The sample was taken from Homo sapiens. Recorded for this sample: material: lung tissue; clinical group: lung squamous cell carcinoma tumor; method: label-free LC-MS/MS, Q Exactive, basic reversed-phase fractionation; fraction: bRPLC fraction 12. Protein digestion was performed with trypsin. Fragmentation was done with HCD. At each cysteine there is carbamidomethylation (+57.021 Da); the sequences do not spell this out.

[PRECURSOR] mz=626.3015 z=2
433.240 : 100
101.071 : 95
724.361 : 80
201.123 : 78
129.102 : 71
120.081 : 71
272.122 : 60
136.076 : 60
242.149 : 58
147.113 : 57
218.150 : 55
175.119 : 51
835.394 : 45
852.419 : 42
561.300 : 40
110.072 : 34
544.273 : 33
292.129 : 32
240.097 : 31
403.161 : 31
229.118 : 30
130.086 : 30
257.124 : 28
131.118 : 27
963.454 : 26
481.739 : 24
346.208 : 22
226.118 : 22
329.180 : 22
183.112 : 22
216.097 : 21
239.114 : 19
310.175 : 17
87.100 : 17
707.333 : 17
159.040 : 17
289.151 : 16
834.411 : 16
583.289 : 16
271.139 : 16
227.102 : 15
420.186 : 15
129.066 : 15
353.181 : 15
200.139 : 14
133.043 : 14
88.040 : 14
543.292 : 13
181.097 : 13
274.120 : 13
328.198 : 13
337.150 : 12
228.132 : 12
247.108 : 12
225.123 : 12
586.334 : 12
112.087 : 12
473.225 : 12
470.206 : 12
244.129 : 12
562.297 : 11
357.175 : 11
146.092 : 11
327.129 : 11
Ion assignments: [(147.11, "y(1) +K"), (218.15, "y(2) +A"), (346.21, "y(3) +Q"), (433.24, "y(4) +S"), (561.30, "y(5) +Q"), (724.36, "y(6) +Y"), (852.42, "y(7) +Q"), (159.04, "b(1) +[Carbamyl]-D"), (272.12, "b(2) +L"), (129.10, "y(1)-18"), (130.09, "y(1)-17"), (200.14, "y(2)-18"), (201.12, "y(2)-17"), (328.20, "y(3)-18"), (329.18, "y(3)-17"), (543.29, "y(5)-18"), (544.27, "y(5)-17"), (707.33, "y(6)-17"), (834.41, "y(7)-18"), (835.39, "y(7)-17"), (963.45, "y(8)-17"), (481.74, "y(8)-18^2+"), (244.13, "a(2)"), (216.10, "internal QS"), (242.15, "internal LQ"), (257.12, "internal QQ"), (292.13, "internal QY"), (420.19, "internal QQY"), (88.04, "imm. D"), (101.07, "imm. Q"), (136.08, "imm. Y")]
Match: [Carbamyl]-DLQQYQSQAK
Estimated probability: 0.99
PTMs: carbamylation on the N-terminus
Elemental formula: C52H82N16O20
Protein: Vesicle-trafficking protein SEC22b (SEC22B, O75396)
Position in protein: 29-38
Protein's organism: Homo sapiens
Observed mass: 1250.588 Da